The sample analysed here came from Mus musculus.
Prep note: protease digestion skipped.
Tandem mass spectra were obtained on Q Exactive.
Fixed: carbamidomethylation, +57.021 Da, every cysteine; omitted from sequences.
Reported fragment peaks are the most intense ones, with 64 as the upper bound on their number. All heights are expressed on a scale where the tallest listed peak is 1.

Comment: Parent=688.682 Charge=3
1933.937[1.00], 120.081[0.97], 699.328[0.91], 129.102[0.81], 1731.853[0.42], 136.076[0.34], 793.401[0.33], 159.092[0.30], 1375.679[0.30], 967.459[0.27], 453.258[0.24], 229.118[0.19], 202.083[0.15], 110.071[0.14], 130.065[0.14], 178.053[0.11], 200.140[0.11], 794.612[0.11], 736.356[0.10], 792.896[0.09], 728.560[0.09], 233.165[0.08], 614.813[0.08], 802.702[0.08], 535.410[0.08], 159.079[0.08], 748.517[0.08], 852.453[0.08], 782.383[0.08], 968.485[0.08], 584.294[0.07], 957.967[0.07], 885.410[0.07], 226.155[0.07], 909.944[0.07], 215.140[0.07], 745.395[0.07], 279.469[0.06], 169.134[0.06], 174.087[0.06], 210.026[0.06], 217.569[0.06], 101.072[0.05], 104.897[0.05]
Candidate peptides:
  RAPQMDWSKKNELFSNL, 99%
Modified residues: none | Elemental formula: C91H142N26O27S | Bonds covered: 7 of 16 | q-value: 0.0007 | Neutral mass: 2063.024 Da | Residues whose order the peaks leave open: R1-Q4, D6-K10, N11-E12, N16-L17
Labelled peaks: {"101.07": "immonium Q", "120.08": "immonium F", "159.09": "immonium W", "174.09": "int. SN-CO", "202.08": "int. SN", "229.12": "y2-NH3", "453.26": "b4", "584.29": "b5", "614.81": "b10(2+)", "736.36": "b12(2+)", "792.90": "b13(2+)", "909.94": "b15(2+)", "957.97": "b16-H2O(2+)", "1731.85": "b14"}